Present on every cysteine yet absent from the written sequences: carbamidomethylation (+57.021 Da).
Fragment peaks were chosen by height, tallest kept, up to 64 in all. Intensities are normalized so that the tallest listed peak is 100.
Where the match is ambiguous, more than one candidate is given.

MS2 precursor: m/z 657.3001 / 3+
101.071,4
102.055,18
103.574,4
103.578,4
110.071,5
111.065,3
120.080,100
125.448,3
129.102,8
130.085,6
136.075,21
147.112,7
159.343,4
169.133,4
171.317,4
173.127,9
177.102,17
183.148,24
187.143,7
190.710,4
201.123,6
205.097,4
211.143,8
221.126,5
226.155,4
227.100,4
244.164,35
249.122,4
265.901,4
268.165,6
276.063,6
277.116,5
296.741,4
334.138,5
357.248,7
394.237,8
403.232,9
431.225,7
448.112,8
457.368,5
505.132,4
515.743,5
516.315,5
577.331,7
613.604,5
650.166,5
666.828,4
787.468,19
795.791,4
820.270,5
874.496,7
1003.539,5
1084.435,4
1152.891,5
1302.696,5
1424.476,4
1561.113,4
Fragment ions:
mz,ion
102.055,immonium E
120.080,immonium F
129.102,y1-H2O+
130.085,y1-NH3+
136.075,immonium Y
147.112,y1+
173.127,int. SI-CO
177.102,int. GF-CO
183.148,int. PI-CO
201.123,int. SI
205.097,int. GF
211.143,int. PI
226.155,y2-H2O+
244.164,y2+
249.122,int. FE-CO
268.165,int. PIG
276.063,b2+
277.116,int. FE
334.138,int. GFE
357.248,y3+
394.237,y7++
431.225,int. PIGY
448.112,b4+
577.331,y5+
650.166,b6+
787.468,y7+
820.270,b8+
874.496,y8+
1003.539,y9+
1302.696,y12-H2O+
Leading candidate: CDGDDSIGFESPIGYIPK
Confidence: 0.99
Next best: none close
Chemical formula: C86H128N20O31S | Observed mass: 1968.878 Da | Residues whose order the peaks leave open: C1-D2, G3-D4, D5-S6, I7-G8, P12-I13, G14-Y15

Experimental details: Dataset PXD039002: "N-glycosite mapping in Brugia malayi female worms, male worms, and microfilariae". Taxon: Brugia malayi. Recorded for this sample: material: whole worms; time: adult female; treatment: PNGase F deglycosylation in 18O water; extract: total tryptic peptides (no enrichment). Proteolysis was carried out with trypsin. Spectra were recorded on Q Exactive using HCD fragmentation.